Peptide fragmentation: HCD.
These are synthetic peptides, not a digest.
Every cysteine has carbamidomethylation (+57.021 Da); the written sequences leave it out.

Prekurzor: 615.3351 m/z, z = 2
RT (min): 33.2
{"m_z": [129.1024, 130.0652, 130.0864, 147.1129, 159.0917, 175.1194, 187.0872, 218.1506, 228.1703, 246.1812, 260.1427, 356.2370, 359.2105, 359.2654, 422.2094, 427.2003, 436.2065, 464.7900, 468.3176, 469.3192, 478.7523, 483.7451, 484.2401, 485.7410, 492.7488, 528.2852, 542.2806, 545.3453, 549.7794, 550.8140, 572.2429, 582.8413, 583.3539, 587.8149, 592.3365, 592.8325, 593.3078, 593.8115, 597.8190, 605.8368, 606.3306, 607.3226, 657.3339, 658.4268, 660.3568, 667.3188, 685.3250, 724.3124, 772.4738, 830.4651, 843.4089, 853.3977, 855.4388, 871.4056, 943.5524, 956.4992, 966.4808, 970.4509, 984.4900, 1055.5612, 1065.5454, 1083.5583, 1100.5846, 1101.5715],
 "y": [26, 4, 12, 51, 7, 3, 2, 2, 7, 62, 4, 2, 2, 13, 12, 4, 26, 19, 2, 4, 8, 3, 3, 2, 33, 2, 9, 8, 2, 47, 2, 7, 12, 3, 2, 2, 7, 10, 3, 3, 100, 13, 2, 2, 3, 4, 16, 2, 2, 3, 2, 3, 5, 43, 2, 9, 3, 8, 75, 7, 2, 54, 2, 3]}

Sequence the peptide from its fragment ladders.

From precursor m/z 615.3351 and charge 2+, the neutral mass comes to 1228.656 Da.

y-ion series, C-terminus onward, starting at 19.018 (water plus a proton):
y1 147.1129: +128.0951 = K
y2 246.1812: +99.0683 = V
y3 359.2654: +113.0842 = L/I
y4 545.3453: +186.0799 = W
y5 658.4268: +113.0815 = L/I
y6 772.4738: +114.0470 = N
Mass difference, last y ion to MH+: 457.19 = an open gap

b ions read from the N-terminal end; the starting point is a proton (1.007):
b ion 572.2429: +571.2356 = an open gap
b ion 685.3250: +113.0821 = L/I
b ion 871.4056: +186.0806 = W
b ion 984.4900: +113.0844 = L/I
b ion 1083.5583: +99.0683 = V
MH+ - H2O - last b ion: 128.09 = K

These singly charged ions give only part of the sequence: [457.19 Da]NLWLVK. Each L may be isoleucine.

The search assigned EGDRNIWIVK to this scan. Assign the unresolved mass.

EGDR accounts for the 457.19 gap (calc. 457.192).
Whole peptide: calculated 1228.656 Da, measured 1228.656.

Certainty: high
Annotation: 129.10 y1-18, 130.09 y1-17, 147.11 y1, 159.09 Imm-W, 228.17 y2-18, 246.18 y2, 359.27 y3, 427.20 b7-18^2, 436.21 b7^2, 464.79 y7^2, 483.75 b8-18^2, 484.24 b8-17^2, 492.75 b8^2, 542.28 b9^2, 545.35 y4, 550.81 y9^2, 572.24 b5, 606.33 p-18^2, 657.33 a6, 658.43 y5, 667.32 b6-18, 685.33 b6, 772.47 y6, 843.41 a7, 853.40 b7-18, 871.41 b7, 956.50 a8, 966.48 b8-18, 984.49 b8, 1055.56 a9, 1065.55 b9-18, 1083.56 b9